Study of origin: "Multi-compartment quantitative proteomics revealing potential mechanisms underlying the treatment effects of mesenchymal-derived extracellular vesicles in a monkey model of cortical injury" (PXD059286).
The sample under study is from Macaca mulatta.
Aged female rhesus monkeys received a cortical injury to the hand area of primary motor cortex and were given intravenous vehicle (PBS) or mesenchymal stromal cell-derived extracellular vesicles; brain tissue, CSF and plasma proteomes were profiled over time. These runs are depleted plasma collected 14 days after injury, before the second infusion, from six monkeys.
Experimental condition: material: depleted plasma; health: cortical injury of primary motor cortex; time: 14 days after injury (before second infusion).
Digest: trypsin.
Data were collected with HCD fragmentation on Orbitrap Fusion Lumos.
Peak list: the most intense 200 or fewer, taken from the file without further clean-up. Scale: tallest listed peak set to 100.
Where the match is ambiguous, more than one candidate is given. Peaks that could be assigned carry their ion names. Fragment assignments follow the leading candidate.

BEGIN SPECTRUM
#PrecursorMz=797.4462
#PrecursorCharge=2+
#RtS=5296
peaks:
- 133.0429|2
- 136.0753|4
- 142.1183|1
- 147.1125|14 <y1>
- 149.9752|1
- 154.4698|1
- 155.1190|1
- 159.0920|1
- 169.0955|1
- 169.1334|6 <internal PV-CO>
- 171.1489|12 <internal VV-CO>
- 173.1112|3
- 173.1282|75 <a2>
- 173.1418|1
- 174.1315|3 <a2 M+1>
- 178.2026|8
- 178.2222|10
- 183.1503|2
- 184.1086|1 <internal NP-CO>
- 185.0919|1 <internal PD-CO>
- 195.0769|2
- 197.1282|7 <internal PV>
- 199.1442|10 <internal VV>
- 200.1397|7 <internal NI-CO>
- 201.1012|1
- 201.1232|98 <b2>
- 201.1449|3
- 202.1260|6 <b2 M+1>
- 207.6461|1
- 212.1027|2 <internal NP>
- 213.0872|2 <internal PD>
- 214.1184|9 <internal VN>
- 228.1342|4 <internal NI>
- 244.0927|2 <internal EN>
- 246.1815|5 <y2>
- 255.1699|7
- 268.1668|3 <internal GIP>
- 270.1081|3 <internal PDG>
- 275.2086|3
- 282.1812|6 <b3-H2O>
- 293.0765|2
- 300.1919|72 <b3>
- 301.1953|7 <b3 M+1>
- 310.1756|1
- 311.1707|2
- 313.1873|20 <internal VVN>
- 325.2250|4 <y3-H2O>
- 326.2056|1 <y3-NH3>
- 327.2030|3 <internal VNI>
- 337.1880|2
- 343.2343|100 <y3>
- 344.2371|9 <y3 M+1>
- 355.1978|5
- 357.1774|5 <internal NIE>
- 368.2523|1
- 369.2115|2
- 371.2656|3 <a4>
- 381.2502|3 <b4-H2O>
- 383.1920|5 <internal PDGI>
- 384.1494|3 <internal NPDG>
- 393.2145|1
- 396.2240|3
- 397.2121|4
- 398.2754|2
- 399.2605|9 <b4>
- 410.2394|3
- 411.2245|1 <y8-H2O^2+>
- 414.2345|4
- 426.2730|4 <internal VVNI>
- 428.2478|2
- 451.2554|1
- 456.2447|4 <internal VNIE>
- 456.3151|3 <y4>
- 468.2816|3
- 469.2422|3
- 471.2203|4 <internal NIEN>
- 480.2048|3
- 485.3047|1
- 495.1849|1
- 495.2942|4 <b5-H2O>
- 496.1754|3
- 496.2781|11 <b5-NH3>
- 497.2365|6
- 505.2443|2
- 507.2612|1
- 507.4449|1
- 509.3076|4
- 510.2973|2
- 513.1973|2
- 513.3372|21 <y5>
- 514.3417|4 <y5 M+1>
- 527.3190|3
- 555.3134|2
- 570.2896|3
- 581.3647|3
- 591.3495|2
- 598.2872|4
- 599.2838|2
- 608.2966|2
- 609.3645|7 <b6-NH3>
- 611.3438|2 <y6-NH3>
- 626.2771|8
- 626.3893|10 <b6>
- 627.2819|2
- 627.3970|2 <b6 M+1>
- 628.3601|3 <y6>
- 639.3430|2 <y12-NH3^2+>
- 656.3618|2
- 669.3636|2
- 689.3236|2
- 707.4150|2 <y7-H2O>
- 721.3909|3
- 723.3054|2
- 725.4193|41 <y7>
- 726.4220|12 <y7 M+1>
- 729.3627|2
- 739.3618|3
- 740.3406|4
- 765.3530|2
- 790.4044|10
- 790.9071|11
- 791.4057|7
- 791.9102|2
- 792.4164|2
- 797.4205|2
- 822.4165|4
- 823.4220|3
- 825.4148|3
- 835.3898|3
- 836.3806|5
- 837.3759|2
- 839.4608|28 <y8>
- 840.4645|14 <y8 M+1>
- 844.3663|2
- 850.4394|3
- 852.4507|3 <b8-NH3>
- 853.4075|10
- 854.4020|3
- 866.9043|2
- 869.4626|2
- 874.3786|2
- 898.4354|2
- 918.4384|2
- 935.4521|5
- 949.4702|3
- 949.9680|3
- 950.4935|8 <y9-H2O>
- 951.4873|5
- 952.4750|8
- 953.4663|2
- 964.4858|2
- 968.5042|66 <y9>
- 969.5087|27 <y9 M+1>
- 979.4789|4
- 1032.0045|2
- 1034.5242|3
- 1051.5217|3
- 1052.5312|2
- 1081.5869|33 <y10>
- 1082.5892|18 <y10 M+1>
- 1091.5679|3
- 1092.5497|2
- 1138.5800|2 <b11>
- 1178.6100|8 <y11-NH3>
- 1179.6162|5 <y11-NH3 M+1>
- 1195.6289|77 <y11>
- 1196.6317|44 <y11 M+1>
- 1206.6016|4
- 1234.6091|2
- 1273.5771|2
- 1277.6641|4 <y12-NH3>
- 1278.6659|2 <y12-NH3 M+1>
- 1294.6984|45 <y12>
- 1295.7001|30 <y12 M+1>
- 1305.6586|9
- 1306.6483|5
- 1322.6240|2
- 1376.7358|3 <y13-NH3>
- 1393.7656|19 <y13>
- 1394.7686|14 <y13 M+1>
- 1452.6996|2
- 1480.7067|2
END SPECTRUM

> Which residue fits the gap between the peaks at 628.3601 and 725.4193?
Difference 97.0592, in line with proline (P) (residue mass 97.0528).

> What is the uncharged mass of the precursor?
The calculation (m/z − 1.00728) × 2 returns 1592.878 Da.

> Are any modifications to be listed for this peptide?
No, there is none to report.

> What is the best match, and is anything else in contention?
TVVVNIENPDGIPVK (99%)